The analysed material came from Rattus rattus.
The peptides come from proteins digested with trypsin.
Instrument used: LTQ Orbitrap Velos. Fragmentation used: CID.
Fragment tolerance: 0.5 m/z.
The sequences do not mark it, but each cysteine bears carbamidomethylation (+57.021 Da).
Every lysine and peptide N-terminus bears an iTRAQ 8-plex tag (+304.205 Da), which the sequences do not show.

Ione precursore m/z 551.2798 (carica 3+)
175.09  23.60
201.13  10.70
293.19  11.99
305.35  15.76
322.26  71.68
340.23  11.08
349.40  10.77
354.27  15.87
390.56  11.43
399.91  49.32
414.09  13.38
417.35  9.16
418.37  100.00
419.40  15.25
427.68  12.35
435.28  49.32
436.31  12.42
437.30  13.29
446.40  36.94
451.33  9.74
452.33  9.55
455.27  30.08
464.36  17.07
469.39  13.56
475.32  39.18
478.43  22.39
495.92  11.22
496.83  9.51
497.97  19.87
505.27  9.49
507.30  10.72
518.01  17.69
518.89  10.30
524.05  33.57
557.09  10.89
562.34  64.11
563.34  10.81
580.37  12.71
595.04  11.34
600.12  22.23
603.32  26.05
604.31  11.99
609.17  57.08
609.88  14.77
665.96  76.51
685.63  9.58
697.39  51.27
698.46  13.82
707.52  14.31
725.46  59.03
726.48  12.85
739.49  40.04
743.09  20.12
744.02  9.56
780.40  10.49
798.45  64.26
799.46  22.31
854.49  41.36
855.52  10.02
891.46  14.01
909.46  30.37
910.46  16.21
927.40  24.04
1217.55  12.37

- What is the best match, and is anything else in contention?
  1) IGSYETM[Oxidation]DLFR - 99%

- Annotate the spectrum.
  175.09 [y1+]; 322.26 [y2+]; 340.23 [y5-H2O++]; 349.40 [y5++]; 399.91 [y6++]; 418.37 [b1+]; 419.40 [b1+ isotope]; 427.68 [b5++]; 435.28 [y3+]; 436.31 [y3+ isotope]; 464.36 [y7++]; 469.39 [b6-H2O++]; 475.32 [b2+]; 478.43 [b6++]; 562.34 [b3+]; 563.34 [b3+ isotope]; 609.17 [b8++]; 665.96 [b9++]; 697.39 [y5+]; 698.46 [y5+ isotope]; 707.52 [b4-H2O+]; 725.46 [b4+]; 726.48 [b4+ isotope]; 739.49 [b10++]; 780.40 [y6-H2O+]; 798.45 [y6+]; 799.46 [y6+ isotope]; 854.49 [b5+]; 855.52 [b5+ isotope]; 927.40 [y7+]; 1217.55 [b8+]